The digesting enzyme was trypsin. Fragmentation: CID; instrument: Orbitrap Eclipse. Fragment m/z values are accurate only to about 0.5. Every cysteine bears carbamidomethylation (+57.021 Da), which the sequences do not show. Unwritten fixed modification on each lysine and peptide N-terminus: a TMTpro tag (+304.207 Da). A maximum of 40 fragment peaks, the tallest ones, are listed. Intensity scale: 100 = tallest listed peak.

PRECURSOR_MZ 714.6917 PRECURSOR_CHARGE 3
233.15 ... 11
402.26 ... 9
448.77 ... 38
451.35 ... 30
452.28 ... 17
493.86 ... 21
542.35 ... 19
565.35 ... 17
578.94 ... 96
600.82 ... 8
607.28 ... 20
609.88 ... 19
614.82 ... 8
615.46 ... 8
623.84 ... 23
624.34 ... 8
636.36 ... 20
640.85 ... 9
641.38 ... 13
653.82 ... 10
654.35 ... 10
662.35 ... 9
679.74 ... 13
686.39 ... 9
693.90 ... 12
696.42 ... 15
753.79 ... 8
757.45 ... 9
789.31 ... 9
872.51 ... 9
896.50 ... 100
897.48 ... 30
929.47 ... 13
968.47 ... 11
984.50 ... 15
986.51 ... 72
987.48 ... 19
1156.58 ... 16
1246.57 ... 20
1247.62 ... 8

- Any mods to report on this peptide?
  No reportable modification.

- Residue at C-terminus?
  R, arginine.

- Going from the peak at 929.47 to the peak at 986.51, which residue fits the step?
  The gap equals 57.04 and corresponds to glycine (G), which has a residue mass of 57.02.

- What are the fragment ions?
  {"y3": 402.26, "y4": 565.35, "y5": 636.36, "y7": 896.50, "y7(2+)": 448.77, "y9": 1156.58, "y9(2+)": 578.94, "y10(2+)": 607.28, "b3": 686.39, "b4": 757.45, "b5": 872.51, "b6": 929.47, "b7": 986.51, "b7(2+)": 493.86, "b8(2+)": 542.35, "b9": 1246.57, "b9(2+)": 623.84, "b11(2+)": 753.79, "b12(2+)": 789.31, "b15(2+)": 984.50, "b7-18": 968.47, "b9-18(2+)": 614.82, "y7 13C": 897.48, "b7 13C": 987.48, "b9 13C": 1247.62}

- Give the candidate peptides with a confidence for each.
  #1 FSFADGGPYPYAYQVR: very high

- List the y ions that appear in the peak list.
  y3, y4, y5, y7, y9 and y10.